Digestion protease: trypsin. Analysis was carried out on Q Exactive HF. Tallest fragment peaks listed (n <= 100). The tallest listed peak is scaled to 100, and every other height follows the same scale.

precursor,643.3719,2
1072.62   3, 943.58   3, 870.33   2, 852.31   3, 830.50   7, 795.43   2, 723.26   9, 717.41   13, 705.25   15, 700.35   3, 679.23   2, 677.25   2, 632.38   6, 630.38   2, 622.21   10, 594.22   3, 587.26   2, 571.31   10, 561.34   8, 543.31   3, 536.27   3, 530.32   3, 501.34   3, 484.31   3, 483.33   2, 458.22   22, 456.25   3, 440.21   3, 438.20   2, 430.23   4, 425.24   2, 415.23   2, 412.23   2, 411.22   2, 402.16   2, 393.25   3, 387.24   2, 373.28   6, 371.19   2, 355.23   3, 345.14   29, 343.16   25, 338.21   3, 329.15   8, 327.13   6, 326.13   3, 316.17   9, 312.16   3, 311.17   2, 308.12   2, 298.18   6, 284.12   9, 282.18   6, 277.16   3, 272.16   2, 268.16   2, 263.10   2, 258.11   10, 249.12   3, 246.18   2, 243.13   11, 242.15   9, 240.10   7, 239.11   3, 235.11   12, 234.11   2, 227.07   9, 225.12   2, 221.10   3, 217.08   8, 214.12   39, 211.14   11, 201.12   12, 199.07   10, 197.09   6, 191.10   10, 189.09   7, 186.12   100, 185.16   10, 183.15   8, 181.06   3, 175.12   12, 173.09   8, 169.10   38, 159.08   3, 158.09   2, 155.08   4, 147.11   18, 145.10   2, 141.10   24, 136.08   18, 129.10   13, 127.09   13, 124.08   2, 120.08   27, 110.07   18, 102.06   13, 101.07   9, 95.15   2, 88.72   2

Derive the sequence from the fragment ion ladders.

At charge 2+, a precursor m/z of 643.3719 gives a neutral mass of 1284.729 Da.

Series: y; read from: C-terminus; start: water plus a proton (19.018):
y1 147.11: +128.09 = K
y3 373.28: +226.17 = a mass that would fit L/I + L/I
y4 501.34: +128.06 = Q
y5 630.38: +129.04 = E
y6 717.41: +87.03 = S
y7 830.50: +113.09 = L/I
y8 943.58: +113.08 = L/I
y9 1072.62: +129.04 = E
From the last y ion to the whole peptide (MH+): 213.12 = tentatively G + R, or N + V, order unknown

b ladder as read from the N-terminus, with a proton (1.007) as the base:
b2 214.12: +213.11 = tentatively G + R, or N + V, order unknown
b3 343.16: +129.04 = E
b4 456.25: +113.09 = L/I

So far the sequence reads <213.11>ELLSEQ<226.17>K, with masses in place of the unread parts. Each L may be isoleucine.

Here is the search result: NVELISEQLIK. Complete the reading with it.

- NV: calculated 213.111, observed 213.11
- LI: calculated 226.168, observed 226.17
Peptide mass: 1284.729 Da (calculated).

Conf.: 99%
Fragment ions: {"101.07": "imm(Q)", "102.06": "imm(E)", "129.10": "y1-H2O", "147.11": "y1", "186.12": "a2", "197.09": "b2-NH3", "214.12": "b2", "326.13": "b3-NH3", "327.13": "int(SEQ-H2O)", "343.16": "b3", "345.14": "int(SEQ)", "355.23": "int(QLI)", "371.19": "int(EQL)", "373.28": "y3", "456.25": "b4", "458.22": "int(ISEQ)", "483.33": "y4-H2O", "484.31": "y4-NH3", "501.34": "y4", "630.38": "y5", "717.41": "y6", "830.50": "y7", "943.58": "y8", "1072.62": "y9"}